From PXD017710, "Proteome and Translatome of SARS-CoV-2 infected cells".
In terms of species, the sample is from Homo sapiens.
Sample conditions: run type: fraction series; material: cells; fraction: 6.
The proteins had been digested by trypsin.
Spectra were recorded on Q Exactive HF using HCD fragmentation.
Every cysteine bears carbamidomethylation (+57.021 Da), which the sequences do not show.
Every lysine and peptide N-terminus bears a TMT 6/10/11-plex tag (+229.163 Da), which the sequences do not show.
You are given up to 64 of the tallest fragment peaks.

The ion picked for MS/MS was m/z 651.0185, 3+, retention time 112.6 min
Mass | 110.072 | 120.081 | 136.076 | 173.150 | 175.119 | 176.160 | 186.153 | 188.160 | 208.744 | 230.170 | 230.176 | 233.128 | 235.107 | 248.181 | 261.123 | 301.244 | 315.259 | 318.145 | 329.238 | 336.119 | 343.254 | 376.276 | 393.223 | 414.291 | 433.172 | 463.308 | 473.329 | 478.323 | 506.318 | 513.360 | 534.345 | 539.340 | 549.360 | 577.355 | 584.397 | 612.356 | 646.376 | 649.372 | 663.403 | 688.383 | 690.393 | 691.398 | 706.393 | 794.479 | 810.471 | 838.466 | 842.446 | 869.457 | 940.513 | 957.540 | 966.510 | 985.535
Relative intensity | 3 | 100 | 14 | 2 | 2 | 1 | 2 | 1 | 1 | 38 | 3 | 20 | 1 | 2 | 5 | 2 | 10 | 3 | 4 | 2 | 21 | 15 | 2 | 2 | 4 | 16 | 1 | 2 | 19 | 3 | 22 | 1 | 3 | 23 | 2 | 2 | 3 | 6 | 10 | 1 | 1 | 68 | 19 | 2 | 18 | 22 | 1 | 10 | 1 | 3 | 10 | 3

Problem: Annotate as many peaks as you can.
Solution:
120.08 imm F
136.08 imm Y
230.17 cleaved tag
233.13 internal-PY-CO
235.11 internal-YA
261.12 internal-PY
315.26 a1+
318.15 internal-PYG
336.12 internal-YGD
343.25 b1+
376.28 y1+
433.17 internal-PYGD
463.31 y2+
478.32 a2+
506.32 b2+
534.35 y3+
549.36 a3+
577.36 b3+
649.37 y4+
663.40 a4+
688.38 y5-H2O+
691.40 b4+
706.39 y5+
810.47 a5+
838.47 b5+
869.46 y6+
957.54 a6+
966.51 y7+
985.54 b6+

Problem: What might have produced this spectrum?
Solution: IYANFFPYGDASK - 99%

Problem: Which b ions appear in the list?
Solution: b1, b2, b3, b4, b5 and b6.

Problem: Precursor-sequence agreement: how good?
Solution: Calculated m/z 651.0170 implies an error of +2.2 ppm.

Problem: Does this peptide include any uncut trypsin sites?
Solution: Missed cleavages: none.